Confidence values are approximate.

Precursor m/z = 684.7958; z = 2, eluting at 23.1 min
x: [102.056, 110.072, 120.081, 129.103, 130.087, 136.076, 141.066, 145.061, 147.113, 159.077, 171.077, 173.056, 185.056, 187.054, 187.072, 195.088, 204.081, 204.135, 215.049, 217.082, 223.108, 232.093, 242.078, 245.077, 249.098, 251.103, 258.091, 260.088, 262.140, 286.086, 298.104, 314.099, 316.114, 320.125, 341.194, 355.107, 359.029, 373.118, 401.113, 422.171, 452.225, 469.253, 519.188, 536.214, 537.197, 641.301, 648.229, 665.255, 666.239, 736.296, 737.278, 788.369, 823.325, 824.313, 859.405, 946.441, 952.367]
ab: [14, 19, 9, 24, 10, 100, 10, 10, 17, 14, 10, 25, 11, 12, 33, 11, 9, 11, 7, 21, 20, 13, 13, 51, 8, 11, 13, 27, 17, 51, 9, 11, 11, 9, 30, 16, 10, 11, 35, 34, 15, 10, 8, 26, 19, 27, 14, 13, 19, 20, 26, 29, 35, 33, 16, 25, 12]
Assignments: y1 147.113, y2 204.135, y3 341.194, y4 469.253, y6 641.301, y7 788.369, y8 859.405, y9 946.441, b2 173.056, b3 260.088, y1-18 129.103, y1-17 130.087, y4-17 452.225, b3-18 242.078, a2 145.061, a3 232.093, internal FGD 320.125, Imm-H 110.072, Imm-F 120.081, Imm-Y 136.076
Possible identities: {"DGSYSAFGDQHGK": "very strong"}
PTMs: none | Mass error: +2.1 ppm | Intensity explained: 39% | Bonds covered: 10 of 12 | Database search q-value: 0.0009 | From protein: Alpha-2-macroglobulin (A2M, F6QAD8) | Protein's organism: Equus caballus | Neutral mass: 1367.577 Da | Order not fixed by the main ion series: D1-G2, G8-D9

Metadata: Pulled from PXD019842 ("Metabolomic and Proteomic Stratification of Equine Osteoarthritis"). organism=Equus caballus. Recorded for this sample: material: synovial fluid; extract: native (no depletion). Digestion: trypsin. The instrument was Q Exactive.